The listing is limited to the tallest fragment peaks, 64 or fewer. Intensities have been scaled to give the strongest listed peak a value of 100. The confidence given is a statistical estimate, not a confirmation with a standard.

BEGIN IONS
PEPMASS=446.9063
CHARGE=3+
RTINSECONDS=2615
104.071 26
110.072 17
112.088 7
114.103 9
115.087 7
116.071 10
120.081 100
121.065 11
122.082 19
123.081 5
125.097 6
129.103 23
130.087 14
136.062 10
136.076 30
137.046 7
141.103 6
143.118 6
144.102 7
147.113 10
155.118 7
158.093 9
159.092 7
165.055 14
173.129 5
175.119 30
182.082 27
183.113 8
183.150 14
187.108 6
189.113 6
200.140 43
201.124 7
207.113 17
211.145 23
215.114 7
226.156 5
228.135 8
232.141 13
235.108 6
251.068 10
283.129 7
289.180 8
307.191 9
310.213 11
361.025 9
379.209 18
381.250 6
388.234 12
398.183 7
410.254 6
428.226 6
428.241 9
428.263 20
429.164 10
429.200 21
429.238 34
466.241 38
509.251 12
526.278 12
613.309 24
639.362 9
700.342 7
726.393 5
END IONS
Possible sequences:
* KPWNLSFSFGR, probability 99%
PTMs: none
Error: +6.7 ppm
Explained intensity: 35%
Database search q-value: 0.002
Neutral mass: 1337.697 Da
Fragment assignments: 120.081 imm F, 466.241 y4, 175.119 y1, 613.309 y5, 379.209 y3, 232.141 y2, 509.251 b4-NH3, 526.278 b4, 158.093 y1-NH3, 639.362 b5, 700.342 y6, 159.092 imm W, 398.183 int(PWN), 215.114 y2-NH3, 112.088 imm R-NH3, 428.226 b7-H2O++, 226.156 b2, 726.393 b6

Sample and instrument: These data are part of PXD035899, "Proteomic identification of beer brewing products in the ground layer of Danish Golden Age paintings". Recorded for this sample: material: painting ground layer (canvas). Proteolysis was carried out with trypsin. Mass spectrometer Q Exactive HF, fragmentation HCD.